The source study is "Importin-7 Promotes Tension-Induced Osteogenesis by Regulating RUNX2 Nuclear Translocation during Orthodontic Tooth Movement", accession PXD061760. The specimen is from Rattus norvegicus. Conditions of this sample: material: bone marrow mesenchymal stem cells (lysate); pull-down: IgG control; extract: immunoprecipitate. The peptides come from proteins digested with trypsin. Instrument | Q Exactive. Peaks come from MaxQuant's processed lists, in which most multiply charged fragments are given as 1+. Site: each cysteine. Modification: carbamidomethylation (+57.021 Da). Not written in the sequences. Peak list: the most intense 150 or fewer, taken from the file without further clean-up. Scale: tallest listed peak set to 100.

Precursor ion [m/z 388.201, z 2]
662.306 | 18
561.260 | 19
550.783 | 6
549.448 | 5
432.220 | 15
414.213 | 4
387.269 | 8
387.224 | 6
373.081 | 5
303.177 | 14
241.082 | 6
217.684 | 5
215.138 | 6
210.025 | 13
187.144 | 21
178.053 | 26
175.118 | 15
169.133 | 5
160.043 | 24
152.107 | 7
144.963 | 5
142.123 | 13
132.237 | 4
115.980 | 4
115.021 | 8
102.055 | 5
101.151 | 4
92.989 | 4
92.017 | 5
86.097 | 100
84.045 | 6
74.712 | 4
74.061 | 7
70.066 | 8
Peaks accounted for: 175.118 is y1 +R; 303.177 is y3 +GA; 432.220 is y4 +E; 561.260 is y5 +E; 662.306 is y6 +T; 215.138 is b2 +IT; 414.213 is y4-H2O; 187.144 is a2; 74.061 is Imm-T; 84.045 is Imm-E-H2O; 86.097 is Imm-L/I; 102.055 is Imm-E
What it could be: {"ITEEGAR": "very strong, 99%"}
Modifications: none; Monoisotopic mass: 774.3872 Da; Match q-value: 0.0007; Taxon: Rattus norvegicus; Stretches of unproven order: G5-A6